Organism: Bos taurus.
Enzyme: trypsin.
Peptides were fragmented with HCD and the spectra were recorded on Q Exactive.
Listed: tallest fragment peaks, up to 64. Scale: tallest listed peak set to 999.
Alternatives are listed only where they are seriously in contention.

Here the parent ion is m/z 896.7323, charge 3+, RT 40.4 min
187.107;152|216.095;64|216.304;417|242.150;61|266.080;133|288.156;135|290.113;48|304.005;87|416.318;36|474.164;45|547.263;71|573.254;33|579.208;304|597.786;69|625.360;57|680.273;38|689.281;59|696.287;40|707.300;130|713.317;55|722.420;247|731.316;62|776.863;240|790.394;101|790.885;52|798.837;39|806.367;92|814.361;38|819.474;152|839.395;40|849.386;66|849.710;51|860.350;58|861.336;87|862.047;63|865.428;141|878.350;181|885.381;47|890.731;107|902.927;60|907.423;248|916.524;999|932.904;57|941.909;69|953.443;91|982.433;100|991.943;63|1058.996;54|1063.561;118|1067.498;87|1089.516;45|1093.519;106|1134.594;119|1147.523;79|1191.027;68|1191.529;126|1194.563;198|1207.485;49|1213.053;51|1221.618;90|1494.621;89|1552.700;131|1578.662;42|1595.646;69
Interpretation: GSYSC[+57.0215]EVTHEGSTVTK[+58.0055]TVKPSEC[+57.0215]S
Chance of being right: 75%
Other possibilities: something unlisted (prob. 25%)
Marked peaks: {"y(2)": 266.080, "int STV": 288.156, "b(3)-H2O": 290.113, "int PSEC[+57.0215]": 474.164, "y(9)++": 547.263, "y(5)": 579.208, "y(10)++": 597.786, "y(6)-H2O": 689.281, "y(6)": 707.300, "y(7)": 806.367, "prec-H2O+++": 890.731, "y(16)++": 902.927, "y(8)": 907.423, "b(17)-H2O++": 932.904, "b(17)++": 941.909, "y(17)++": 953.443, "b(18)-H2O++": 982.433, "y(19)-NH3++": 1058.996, "y(19)++": 1067.498, "y(9)": 1093.519, "b(21)++": 1147.523, "y(21)++": 1191.027, "y(21)++ isotope": 1191.529, "y(10)": 1194.563, "b(14)": 1494.621, "b(15)": 1595.646}